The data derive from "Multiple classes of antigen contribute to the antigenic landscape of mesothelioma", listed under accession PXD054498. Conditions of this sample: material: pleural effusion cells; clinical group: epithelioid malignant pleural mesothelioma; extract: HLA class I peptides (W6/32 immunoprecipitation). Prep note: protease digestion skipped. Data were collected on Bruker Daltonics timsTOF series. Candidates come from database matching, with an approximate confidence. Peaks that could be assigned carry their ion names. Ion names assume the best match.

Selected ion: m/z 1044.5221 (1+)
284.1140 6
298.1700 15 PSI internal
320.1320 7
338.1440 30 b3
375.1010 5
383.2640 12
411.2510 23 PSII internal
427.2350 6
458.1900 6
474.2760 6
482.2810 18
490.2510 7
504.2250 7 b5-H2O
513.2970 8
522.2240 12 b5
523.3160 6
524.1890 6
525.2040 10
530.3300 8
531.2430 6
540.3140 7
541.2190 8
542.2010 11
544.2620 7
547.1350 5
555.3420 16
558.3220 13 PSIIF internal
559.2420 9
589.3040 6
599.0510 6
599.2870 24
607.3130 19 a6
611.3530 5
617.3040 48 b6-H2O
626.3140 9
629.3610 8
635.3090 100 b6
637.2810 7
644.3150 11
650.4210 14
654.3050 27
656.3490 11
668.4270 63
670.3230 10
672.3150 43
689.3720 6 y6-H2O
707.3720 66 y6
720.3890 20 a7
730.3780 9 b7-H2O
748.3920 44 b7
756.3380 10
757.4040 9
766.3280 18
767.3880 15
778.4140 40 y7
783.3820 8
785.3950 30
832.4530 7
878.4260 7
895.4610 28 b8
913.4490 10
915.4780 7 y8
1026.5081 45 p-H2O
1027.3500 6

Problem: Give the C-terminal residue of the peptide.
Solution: Methionine [M].

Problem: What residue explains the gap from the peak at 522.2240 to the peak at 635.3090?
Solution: The gap equals 113.0850 and corresponds to leucine or isoleucine (L/I), which has a residue mass of 113.0841.

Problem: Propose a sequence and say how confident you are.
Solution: EHAPSIIFM - 0.90

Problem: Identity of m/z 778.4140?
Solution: Ion: y7. m/z: 778.4140. Corresponds to the last 7 residues (APSIIFM), charge 1+.

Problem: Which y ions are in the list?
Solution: y6, y7 and y8.

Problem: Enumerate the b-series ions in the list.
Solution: b3, b5, b6, b7 and b8.

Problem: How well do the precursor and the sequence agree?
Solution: Computed m/z 1044.5183, giving +3.7 ppm error.